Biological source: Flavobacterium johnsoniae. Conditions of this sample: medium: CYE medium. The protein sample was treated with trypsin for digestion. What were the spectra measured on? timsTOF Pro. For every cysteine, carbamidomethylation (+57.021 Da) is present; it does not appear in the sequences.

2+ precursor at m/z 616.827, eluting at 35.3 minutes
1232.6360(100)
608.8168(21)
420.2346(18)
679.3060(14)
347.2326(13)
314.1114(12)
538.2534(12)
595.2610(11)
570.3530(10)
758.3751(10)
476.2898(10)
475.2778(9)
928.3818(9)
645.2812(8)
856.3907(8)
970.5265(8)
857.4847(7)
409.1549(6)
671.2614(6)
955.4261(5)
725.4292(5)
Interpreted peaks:
y7-NH3++	420.23
y3+	347.23
b6+	758.38
b5+	645.28
y8+	970.53
y6+	725.43
Matches:
- VYNMHLQSIK | 0.99
Chemical formula: C55H89N15O15S | Explained intensity: 20% | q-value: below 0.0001 | Measured neutral mass: 1231.639 Da